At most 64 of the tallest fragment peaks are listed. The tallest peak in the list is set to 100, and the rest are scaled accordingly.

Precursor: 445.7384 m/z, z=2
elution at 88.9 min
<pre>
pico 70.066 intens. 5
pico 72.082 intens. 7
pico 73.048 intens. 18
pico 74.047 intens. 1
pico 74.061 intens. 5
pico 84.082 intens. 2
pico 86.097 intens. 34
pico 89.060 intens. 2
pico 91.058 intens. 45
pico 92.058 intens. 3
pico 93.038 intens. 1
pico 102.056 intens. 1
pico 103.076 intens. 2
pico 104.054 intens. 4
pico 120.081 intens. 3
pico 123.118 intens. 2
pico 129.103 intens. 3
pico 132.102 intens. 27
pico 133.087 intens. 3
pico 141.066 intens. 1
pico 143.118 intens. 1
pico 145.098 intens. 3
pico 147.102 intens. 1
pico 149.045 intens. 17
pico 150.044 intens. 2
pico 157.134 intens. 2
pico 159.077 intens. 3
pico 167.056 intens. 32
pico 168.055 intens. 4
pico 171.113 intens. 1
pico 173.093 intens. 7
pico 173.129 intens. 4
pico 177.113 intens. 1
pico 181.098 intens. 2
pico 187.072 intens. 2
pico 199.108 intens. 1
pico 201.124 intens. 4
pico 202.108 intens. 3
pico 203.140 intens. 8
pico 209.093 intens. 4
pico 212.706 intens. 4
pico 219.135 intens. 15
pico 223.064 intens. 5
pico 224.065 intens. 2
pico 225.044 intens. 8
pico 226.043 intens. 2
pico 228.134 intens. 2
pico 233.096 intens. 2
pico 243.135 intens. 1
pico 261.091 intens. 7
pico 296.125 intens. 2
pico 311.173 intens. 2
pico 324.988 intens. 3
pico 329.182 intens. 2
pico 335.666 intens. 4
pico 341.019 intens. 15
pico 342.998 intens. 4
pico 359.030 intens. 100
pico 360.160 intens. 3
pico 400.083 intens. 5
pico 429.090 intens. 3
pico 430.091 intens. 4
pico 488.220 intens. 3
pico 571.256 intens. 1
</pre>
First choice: MEVAGVTAL (prob. 0.98)
Chemical formula: C38H67N9O13S
Calculated monoisotopic mass: 889.4579 Da
Mass error: +4.9 ppm
Explained intensity: 22%
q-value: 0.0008
Protein match: 26S proteasome non-ATPase regulatory subunit 2 (PSMD2, Q13200)
Taxon: Homo sapiens
Order not fixed by the main ion series: M1-E2, A4-G5, V6-T7
What each peak is:
<pre>
pico 70.066 intens. 5 ?
pico 72.082 intens. 7 immonium V
pico 73.048 intens. 18 ?
pico 74.047 intens. 1 ?
pico 74.061 intens. 5 immonium T
pico 84.082 intens. 2 ?
pico 86.097 intens. 34 immonium L/I
pico 89.060 intens. 2 ?
pico 91.058 intens. 45 ?
pico 92.058 intens. 3 ?
pico 93.038 intens. 1 ?
pico 102.056 intens. 1 immonium E
pico 103.076 intens. 2 ?
pico 104.054 intens. 4 immonium M
pico 120.081 intens. 3 ?
pico 123.118 intens. 2 ?
pico 129.103 intens. 3 ?
pico 132.102 intens. 27 y1+
pico 133.087 intens. 3 ?
pico 141.066 intens. 1 ?
pico 143.118 intens. 1 ?
pico 145.098 intens. 3 ?
pico 147.102 intens. 1 ?
pico 149.045 intens. 17 ?
pico 150.044 intens. 2 ?
pico 157.134 intens. 2 ?
pico 159.077 intens. 3 ?
pico 167.056 intens. 32 ?
pico 168.055 intens. 4 ?
pico 171.113 intens. 1 ?
pico 173.093 intens. 7 ?
pico 173.129 intens. 4 ?
pico 177.113 intens. 1 ?
pico 181.098 intens. 2 ?
pico 187.072 intens. 2 ?
pico 199.108 intens. 1 ?
pico 201.124 intens. 4 ?
pico 202.108 intens. 3 ?
pico 203.140 intens. 8 y2+
pico 209.093 intens. 4 ?
pico 212.706 intens. 4 ?
pico 219.135 intens. 15 ?
pico 223.064 intens. 5 ?
pico 224.065 intens. 2 ?
pico 225.044 intens. 8 ?
pico 226.043 intens. 2 ?
pico 228.134 intens. 2 int(VAG)
pico 233.096 intens. 2 a2+
pico 243.135 intens. 1 ?
pico 261.091 intens. 7 b2+
pico 296.125 intens. 2 ?
pico 311.173 intens. 2 ?
pico 324.988 intens. 3 ?
pico 329.182 intens. 2 int(AGVT)
pico 335.666 intens. 4 ?
pico 341.019 intens. 15 ?
pico 342.998 intens. 4 ?
pico 359.030 intens. 100 ?
pico 360.160 intens. 3 b3+
pico 400.083 intens. 5 ?
pico 429.090 intens. 3 ?
pico 430.091 intens. 4 ?
pico 488.220 intens. 3 b5+
pico 571.256 intens. 1 ?
</pre>

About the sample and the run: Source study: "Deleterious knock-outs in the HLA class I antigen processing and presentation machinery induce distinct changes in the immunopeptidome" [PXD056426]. The sample originates from Homo sapiens. Conditions of this sample: strain: HAP1; material: cultured cells; extract: HLA class I immunopeptides (W6/32 immunoprecipitation). Digestion: none; peptides measured without protease treatment. Instrument: Q Exactive HF, HCD.